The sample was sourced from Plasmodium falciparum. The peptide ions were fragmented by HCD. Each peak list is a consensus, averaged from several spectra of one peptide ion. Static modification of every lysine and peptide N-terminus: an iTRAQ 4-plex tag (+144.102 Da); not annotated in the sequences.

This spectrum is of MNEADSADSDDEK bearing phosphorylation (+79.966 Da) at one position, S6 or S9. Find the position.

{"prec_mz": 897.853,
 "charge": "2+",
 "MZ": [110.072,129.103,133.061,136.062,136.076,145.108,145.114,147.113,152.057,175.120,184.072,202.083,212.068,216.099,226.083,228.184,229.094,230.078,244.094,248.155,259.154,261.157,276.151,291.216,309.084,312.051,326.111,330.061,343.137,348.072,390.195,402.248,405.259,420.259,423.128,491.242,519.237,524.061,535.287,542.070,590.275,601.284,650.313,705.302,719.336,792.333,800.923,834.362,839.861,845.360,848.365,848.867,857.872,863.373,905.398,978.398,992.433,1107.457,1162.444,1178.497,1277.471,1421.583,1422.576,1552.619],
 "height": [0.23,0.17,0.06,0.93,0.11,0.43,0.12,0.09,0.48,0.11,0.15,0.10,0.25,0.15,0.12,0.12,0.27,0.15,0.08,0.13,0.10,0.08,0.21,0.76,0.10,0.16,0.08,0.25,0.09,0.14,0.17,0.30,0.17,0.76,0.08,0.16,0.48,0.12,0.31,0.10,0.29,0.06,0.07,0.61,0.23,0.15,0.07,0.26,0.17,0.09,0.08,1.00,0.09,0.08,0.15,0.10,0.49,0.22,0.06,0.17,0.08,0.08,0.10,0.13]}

Site = S9; peptide = MNEADSADS(ph)DDEK. The signal assigned to b6 at 792.333, b7 at 863.373 and b8 at 978.398 is compatible with S9 and not with S6.

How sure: 99%
Annotated peaks: {"cleaved tag": 145.11, "int(NE-28)": 216.10, "int(NE-18)": 226.08, "int(NE)": 244.09, "a1": 248.16, "b1": 276.15, "y1": 291.22, "b2": 390.20, "y2-18": 402.25, "y2": 420.26, "a3": 491.24, "b3": 519.24, "y3": 535.29, "b4": 590.28, "y4": 650.31, "b5": 705.30, "y5-98": 719.34, "b6": 792.33, "y6-98": 834.36, "b7-18": 845.36, "prec-98^2": 848.87, "b7": 863.37, "y7-98": 905.40, "b8": 978.40, "y8-98": 992.43, "y9-98": 1107.46, "b10-98": 1162.44, "y10-98": 1178.50, "b11-98": 1277.47, "y12-98": 1421.58, "y12-98 isotope": 1422.58}